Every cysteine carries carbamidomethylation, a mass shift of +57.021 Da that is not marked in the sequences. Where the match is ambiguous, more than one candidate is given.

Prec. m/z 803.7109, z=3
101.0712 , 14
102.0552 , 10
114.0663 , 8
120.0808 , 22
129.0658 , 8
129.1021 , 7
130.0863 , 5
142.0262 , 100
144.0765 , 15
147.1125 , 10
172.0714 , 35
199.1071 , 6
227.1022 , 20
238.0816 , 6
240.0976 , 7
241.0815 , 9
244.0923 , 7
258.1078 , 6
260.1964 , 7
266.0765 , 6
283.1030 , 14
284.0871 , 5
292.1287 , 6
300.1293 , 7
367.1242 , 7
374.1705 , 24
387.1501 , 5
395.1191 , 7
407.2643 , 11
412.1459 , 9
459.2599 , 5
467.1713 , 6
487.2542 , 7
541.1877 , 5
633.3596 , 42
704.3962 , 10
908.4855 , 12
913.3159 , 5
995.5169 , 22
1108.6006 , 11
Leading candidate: [Carbamyl]-QQEEENEGSNILSGFAPEFLK (confidence 70%)
Peak annotations:
imm(Q) 101.0712
imm(E) 102.0552
imm(F) 120.0808
y1-H2O 129.1021
y1-NH3 130.0863
a1 144.0765
y1 147.1125
b1 172.0714
internal PE-CO 199.1071
internal PE 227.1022
internal QE-H2O 240.0976
internal EN 244.0923
internal QE 258.1078
y2 260.1964
b2-NH3 283.1030
internal SGF 292.1287
b2 300.1293
internal PEF 374.1705
internal QEE 387.1501
y3 407.2643
b3-NH3 412.1459
internal PEFL 487.2542
b4-NH3 541.1877
y5 633.3596
y6 704.3962
y8 908.4855
b7-NH3 913.3159
y9 995.5169
y10 1108.6006

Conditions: The protein sample was treated with trypsin for digestion.